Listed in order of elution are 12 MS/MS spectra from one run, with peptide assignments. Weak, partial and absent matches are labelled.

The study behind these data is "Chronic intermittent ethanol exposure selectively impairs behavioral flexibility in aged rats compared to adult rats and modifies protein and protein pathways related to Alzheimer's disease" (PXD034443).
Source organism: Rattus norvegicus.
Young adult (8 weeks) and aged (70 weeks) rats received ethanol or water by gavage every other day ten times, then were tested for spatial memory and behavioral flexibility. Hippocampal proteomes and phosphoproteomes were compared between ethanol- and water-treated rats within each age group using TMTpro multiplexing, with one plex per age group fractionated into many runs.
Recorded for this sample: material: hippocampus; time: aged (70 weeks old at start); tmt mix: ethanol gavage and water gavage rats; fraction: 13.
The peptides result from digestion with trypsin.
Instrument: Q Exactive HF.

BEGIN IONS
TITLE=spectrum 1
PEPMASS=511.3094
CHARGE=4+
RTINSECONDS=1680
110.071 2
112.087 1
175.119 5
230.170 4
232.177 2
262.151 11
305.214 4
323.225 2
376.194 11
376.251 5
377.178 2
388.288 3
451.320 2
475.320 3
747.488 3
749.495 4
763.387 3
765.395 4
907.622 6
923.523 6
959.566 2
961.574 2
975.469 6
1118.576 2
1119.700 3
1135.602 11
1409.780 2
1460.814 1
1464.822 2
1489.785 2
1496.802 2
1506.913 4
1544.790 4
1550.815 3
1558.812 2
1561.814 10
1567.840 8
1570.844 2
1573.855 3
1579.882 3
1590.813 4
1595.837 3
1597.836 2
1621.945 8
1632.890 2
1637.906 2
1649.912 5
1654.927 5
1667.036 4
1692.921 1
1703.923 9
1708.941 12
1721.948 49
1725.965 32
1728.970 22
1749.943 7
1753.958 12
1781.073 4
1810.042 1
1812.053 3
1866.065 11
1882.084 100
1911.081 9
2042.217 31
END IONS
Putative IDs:
1. (+304.21)-AVK(+304.21)PN(+0.98)K(+304.21)DNSR - 90%
Chemical formula: C70[13C]21H155N19[15N]6O26 | Share of listed intensity explained: 21% | Observed mass: 2041.208 Da
Identified fragments:
175.119 → y1
262.151 → y2
376.194 → y3
923.523 → y5
1135.602 → y7
376.251 → b1
475.320 → b2
907.622 → b3
1119.700 → b5
1667.036 → b7
1781.073 → b8
1118.576 → y7-NH3
2042.217 → precursor
112.087 → Imm-R-NH3
305.214 → intact tag

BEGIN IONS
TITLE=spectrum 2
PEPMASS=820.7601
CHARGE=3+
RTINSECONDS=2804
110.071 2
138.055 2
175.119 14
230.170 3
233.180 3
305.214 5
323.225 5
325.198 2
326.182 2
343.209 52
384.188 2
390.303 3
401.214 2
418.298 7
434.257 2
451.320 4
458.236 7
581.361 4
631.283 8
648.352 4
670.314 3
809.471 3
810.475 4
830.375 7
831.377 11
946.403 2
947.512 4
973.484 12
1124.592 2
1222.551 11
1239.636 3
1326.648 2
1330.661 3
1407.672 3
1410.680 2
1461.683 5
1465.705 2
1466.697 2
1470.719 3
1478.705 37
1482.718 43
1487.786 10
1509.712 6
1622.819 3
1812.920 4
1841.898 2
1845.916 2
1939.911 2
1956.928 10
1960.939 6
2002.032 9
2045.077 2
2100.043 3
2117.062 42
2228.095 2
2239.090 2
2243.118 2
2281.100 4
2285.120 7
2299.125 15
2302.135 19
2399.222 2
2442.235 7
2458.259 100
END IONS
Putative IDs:
1. (+304.21)-EVDEYK(+304.21)N(+0.98)FRPDDPAR - 99%
Chemical formula: C96[13C]14H168N24[15N]4O35 | Share of listed intensity explained: 22% | Protein's organism: Rattus norvegicus | Observed mass: 2459.258 Da
Identified fragments:
175.119 → y1
343.209 → y3
458.236 → y4
670.314 → y6
973.484 → y8
1812.920 → y12
434.257 → b1
648.352 → b3
1487.786 → b7
325.198 → y3-H2O
326.182 → y3-NH3
2100.043 → b12-H2O
305.214 → intact tag

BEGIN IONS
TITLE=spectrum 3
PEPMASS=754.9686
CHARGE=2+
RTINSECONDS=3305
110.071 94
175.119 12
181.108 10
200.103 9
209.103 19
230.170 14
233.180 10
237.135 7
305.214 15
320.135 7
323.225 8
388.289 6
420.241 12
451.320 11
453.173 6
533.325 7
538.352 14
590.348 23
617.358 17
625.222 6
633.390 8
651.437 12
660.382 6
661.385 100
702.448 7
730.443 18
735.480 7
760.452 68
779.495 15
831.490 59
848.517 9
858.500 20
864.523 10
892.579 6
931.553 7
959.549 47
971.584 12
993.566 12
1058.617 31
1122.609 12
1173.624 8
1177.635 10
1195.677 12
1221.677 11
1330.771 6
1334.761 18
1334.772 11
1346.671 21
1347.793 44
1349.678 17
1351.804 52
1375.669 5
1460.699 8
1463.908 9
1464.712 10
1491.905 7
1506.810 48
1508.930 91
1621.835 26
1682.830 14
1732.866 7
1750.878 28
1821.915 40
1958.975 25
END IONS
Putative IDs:
1. (+304.21)-PTNIQLSK(+304.21) - 75%
2. something unlisted - 25%
Observed mass: 1507.923 Da
Identified fragments:
451.320 → y1
538.352 → y2
651.437 → y3
779.495 → y4
892.579 → y5
617.358 → b3
730.443 → b4
858.500 → b5
971.584 → b6
1058.617 → b7
702.448 → a4
1508.930 → precursor
305.214 → intact tag

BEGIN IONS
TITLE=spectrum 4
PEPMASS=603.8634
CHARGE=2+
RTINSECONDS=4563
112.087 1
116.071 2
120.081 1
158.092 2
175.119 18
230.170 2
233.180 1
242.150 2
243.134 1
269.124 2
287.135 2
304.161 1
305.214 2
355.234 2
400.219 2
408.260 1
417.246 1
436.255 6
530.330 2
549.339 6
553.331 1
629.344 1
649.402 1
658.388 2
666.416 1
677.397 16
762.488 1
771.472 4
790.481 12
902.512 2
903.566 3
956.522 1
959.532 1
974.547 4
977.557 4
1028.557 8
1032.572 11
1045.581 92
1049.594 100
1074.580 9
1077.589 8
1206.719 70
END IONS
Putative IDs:
1. (+304.21)-MLQLLER - 99%
Chemical formula: C47[13C]7H96N12[15N]2O14S | Share of listed intensity explained: 37% | Protein's organism: Rattus norvegicus | Observed mass: 1205.712 Da | Cleavage: one end was not made by the enzyme
Identified fragments:
175.119 → y1
304.161 → y2
417.246 → y3
530.330 → y4
658.388 → y5
771.472 → y6
436.255 → b1
549.339 → b2
677.397 → b3
790.481 → b4
903.566 → b5
158.092 → y1-NH3
287.135 → y2-NH3
400.219 → y3-NH3
408.260 → a1
649.402 → a3
762.488 → a4
1206.719 → precursor
112.087 → Imm-R-NH3
305.214 → intact tag

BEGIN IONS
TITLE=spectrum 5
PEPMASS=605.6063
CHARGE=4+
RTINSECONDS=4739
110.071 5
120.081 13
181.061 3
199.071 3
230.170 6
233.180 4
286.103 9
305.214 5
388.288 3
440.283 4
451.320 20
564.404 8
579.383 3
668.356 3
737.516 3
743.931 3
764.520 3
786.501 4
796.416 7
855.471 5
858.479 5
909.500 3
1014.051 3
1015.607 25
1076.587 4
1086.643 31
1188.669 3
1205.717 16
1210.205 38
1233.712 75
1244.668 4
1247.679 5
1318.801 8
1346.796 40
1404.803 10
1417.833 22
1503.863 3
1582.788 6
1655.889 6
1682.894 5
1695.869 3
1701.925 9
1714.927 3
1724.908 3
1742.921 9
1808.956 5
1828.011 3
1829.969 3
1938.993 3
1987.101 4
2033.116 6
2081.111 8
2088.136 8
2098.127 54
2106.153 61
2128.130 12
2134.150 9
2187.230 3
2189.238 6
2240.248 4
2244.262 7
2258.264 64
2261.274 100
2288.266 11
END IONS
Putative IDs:
1. (+304.21)-K(+304.21)YDAFLASESLIK(+304.21) with a sodium ion in place of a proton (+21.982 Da) (unlocalised) - 90%
Observed mass: 2418.396 Da
Identified fragments:
451.320 → y1
564.404 → y2
764.520 → y4
1404.803 → y10
1682.894 → y12
737.516 → b1
1015.607 → b3
1086.643 → b4
1233.712 → b5
1346.796 → b6
1417.833 → b7
1655.889 → b9
1742.921 → b10
743.931 → b8-H2O²⁺
1724.908 → b10-H2O
1205.717 → a5
1318.801 → a6
1714.927 → a10
1210.205 → precursor²⁺
120.081 → Imm-F
305.214 → intact tag

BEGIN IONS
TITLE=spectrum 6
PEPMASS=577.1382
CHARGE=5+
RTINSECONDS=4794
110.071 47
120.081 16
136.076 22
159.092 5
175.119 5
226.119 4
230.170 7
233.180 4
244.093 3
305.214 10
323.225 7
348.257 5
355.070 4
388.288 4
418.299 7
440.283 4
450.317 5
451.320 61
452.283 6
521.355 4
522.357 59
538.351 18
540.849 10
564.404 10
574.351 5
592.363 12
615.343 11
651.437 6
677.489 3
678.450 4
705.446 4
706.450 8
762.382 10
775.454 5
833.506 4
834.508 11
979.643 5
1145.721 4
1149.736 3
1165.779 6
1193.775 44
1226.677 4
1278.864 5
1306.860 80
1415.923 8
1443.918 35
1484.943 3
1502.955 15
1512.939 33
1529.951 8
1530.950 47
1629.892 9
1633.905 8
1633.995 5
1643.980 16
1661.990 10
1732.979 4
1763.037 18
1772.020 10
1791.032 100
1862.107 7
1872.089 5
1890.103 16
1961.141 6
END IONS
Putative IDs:
1. (+304.21)-K(+304.21)LETLLHSMEVAQN(+0.98)GVAK(+304.21) - 80%
2. (+304.21)-K(+304.21)LETLLHSMEVAQ(+0.98)NGVAK(+304.21) - 10%
Protein's organism: Rattus norvegicus | Observed mass: 2880.655 Da
Identified fragments, assuming the first:
451.320 → y1
522.357 → y2
678.450 → y4
979.643 → b3
540.849 → b4²⁺
1193.775 → b5
1306.860 → b6
1443.918 → b7
1530.950 → b8
1661.990 → b9
1791.032 → b10
1890.103 → b11
1961.141 → b12
1512.939 → b8-H2O
1643.980 → b9-H2O
1872.089 → b11-H2O
1165.779 → a5
1278.864 → a6
1415.923 → a7
1502.955 → a8
1633.995 → a9
1763.037 → a10
1862.107 → a11
244.093 → internal-QN(+0.98)
110.071 → Imm-H
305.214 → intact tag

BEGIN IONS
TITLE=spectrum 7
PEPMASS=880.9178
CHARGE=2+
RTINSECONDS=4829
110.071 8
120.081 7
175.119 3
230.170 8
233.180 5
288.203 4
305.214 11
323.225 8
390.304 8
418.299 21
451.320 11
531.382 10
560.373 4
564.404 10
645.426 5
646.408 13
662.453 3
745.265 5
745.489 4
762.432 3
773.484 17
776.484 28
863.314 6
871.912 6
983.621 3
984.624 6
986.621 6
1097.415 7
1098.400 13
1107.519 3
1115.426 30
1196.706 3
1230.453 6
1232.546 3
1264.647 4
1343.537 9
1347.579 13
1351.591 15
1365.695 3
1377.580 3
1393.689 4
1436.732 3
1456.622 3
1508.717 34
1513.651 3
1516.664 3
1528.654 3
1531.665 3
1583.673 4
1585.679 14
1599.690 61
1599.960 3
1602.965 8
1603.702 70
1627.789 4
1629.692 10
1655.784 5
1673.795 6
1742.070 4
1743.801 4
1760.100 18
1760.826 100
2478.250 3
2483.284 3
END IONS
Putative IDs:
1. (+304.21)-LLDQQNPEEDFS with a sodium ion in place of a proton (+21.982 Da); the site is not settled - 90%
Protein's organism: Rattus norvegicus | Observed mass: 1759.821 Da
Identified fragments:
745.265 → y6
1115.426 → y9
1230.453 → y10
1343.537 → y11
418.299 → b1
531.382 → b2
646.408 → b3
1264.647 → b8
1393.689 → b9
1508.717 → b10
1655.784 → b11
1097.415 → y9-H2O
1098.400 → y9-NH3
390.304 → a1
1365.695 → a9
1627.789 → a11
871.912 → precursor-H2O²⁺
1760.826 → precursor
120.081 → Imm-F
305.214 → intact tag

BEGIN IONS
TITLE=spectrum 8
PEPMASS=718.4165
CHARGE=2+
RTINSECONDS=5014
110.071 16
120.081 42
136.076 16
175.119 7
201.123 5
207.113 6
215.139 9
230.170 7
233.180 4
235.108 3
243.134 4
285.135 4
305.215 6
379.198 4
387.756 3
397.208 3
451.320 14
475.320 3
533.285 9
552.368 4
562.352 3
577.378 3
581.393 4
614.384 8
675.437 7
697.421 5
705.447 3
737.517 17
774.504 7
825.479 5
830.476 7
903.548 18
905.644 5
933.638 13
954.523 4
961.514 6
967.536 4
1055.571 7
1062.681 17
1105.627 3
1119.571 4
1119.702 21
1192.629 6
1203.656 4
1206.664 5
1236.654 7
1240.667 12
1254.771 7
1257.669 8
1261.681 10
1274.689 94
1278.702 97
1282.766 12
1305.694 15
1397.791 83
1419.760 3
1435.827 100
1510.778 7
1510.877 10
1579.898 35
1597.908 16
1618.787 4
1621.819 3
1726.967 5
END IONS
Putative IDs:
1. (+304.21)-GLSLVEMAVGR - 85%
2. something unlisted - 15%
Chemical formula: C56[13C]7H111N15[15N]2O18S | Share of listed intensity explained: 19% | Protein's organism: Rattus norvegicus | Observed mass: 1434.818 Da | Cleavage: one end was not made by the enzyme
Identified fragments:
175.119 → y1
533.285 → y5
961.514 → y9
475.320 → b2
562.352 → b3
675.437 → b4
774.504 → b5
903.548 → b6
1105.627 → b8
1435.827 → precursor
305.215 → intact tag

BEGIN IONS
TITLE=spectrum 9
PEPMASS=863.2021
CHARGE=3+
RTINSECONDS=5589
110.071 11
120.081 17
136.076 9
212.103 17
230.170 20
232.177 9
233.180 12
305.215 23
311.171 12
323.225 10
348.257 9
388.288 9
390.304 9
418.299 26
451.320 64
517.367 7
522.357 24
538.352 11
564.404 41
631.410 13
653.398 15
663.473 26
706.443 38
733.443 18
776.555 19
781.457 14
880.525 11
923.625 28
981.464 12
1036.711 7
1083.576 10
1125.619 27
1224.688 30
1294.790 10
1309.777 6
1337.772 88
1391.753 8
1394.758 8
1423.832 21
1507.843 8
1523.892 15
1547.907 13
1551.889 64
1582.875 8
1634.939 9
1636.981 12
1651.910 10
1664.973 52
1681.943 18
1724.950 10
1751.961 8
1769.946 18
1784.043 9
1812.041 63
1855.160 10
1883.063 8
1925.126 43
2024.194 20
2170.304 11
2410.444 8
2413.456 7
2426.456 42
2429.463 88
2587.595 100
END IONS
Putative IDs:
1. (+304.21)-ISLDK(+304.21)EEQIFLVLK(+304.21) - 99%
Chemical formula: C102[13C]21H206N20[15N]6O32 | Share of listed intensity explained: 51% | Protein's organism: Rattus norvegicus | Observed mass: 2586.584 Da | Cleavage: one end was not made by the enzyme
Identified fragments:
451.320 → y1
564.404 → y2
663.473 → y3
776.555 → y4
923.625 → y5
1036.711 → y6
1855.160 → y10
2170.304 → y13
418.299 → b1
733.443 → b4
1294.790 → b6
1423.832 → b7
1551.889 → b8
1664.973 → b9
1812.041 → b10
1925.126 → b11
2024.194 → b12
390.304 → a1
1523.892 → a8
1636.981 → a9
1784.043 → a10
2587.595 → precursor
120.081 → Imm-F
305.215 → intact tag

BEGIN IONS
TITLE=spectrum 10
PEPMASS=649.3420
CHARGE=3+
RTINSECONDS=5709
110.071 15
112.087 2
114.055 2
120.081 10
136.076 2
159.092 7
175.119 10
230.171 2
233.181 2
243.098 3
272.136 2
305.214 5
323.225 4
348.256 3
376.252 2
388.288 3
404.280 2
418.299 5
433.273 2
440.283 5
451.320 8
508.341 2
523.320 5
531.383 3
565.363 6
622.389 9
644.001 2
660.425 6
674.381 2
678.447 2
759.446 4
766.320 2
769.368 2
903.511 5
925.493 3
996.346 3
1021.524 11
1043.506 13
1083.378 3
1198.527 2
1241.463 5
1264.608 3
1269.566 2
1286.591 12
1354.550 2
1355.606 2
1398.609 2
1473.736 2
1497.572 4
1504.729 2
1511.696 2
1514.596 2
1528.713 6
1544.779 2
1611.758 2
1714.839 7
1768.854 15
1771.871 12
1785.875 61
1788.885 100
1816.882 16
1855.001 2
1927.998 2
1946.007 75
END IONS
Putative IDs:
1. (+304.21)-LLEAGDFIC(+57.02)QALNR, carrying a sodium ion in place of a proton (+21.982 Da) at an undetermined site - 90%
Protein's organism: Rattus norvegicus | Observed mass: 1945.004 Da
Identified fragments:
175.119 → y1
1021.524 → y8
1286.591 → y11
1528.713 → y13
418.299 → b1
531.383 → b2
660.425 → b3
925.493 → b6
1473.736 → b10
1544.779 → b11
272.136 → y2-NH3
1198.527 → y10-NH3
1269.566 → y11-NH3
1398.609 → y12-NH3
1511.696 → y13-NH3
1946.007 → precursor
112.087 → Imm-R-NH3
120.081 → Imm-F
305.214 → intact tag

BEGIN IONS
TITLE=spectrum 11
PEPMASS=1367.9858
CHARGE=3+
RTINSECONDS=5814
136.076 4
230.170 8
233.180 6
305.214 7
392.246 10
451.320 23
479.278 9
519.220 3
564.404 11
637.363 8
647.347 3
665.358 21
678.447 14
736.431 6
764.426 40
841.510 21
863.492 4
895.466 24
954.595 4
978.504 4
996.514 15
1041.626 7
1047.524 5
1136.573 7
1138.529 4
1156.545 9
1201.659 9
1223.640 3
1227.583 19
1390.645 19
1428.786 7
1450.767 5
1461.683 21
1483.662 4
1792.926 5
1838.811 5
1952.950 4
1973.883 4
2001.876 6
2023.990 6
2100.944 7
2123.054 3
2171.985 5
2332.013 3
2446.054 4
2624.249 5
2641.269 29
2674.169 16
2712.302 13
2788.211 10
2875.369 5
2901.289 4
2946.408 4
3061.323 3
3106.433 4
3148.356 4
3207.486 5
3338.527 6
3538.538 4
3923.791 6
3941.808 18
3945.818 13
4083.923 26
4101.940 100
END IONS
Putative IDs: unidentified
Observed mass: 4100.936 Da

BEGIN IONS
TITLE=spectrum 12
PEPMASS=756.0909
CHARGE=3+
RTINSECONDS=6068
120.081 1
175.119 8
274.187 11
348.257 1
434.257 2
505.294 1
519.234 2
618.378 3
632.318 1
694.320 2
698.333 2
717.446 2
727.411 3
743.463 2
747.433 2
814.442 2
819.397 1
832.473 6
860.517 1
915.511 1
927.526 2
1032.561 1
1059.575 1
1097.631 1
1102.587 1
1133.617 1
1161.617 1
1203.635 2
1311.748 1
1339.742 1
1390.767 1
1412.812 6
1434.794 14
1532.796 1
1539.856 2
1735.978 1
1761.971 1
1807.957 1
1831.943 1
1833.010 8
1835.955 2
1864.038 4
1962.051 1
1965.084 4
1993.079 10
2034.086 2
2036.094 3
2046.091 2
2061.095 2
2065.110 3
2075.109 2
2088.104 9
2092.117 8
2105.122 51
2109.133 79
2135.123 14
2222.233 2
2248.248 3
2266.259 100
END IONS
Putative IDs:
1. (+304.21)-EALVDTLTGILSPVQEVR plus a sodium ion in place of a proton (+21.982 Da), site not determined - 90%
Protein's organism: Rattus norvegicus | Observed mass: 2265.251 Da
Identified fragments:
175.119 → y1
274.187 → y2
727.411 → y6
814.442 → y7
927.526 → y8
1097.631 → y10
1412.812 → y13
1761.971 → y16
1833.010 → y17
434.257 → b1
505.294 → b2
618.378 → b3
717.446 → b4
1339.742 → b10
1539.856 → b12
1735.978 → b14
1864.038 → b15
1993.079 → b16
1532.796 → y14-NH3
2075.109 → b17-NH3
1311.748 → a10
1965.084 → a16
2266.259 → precursor